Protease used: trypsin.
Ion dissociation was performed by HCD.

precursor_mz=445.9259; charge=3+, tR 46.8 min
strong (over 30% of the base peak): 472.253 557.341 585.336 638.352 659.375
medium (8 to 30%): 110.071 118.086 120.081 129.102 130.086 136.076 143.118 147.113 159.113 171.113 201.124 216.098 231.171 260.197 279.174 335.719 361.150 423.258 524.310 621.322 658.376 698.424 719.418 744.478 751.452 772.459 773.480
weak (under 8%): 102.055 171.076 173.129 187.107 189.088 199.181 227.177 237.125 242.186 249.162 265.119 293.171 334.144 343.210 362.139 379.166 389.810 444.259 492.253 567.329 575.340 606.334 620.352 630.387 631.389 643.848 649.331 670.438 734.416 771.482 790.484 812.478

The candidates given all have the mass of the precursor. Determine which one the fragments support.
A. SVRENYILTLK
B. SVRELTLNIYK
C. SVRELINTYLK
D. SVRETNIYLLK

Answer: C
Ion matches (b and y): 6 for A, 8 for B, 12 for C and 6 for D.

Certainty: 0.99
Marked peaks: 102.055 is immonium E, 129.102 is y1-H2O, 130.086 is y1-NH3, 136.076 is immonium Y, 147.113 is y1, 159.113 is a2, 187.107 is b2, 199.181 is int(LI-CO), 216.098 is int(NT), 227.177 is int(LI), 237.125 is int(TY-CO), 242.186 is y2-H2O, 260.197 is y2, 265.119 is int(TY), 293.171 is b5++, 343.210 is b3, 423.258 is y3, 444.259 is a4, 472.253 is b4, 524.310 is y4, 557.341 is a5, 567.329 is b5-H2O, 575.340 is y9++, 585.336 is b5, 621.322 is y5-NH3, 638.352 is y5, 698.424 is b6, 734.416 is y6-NH3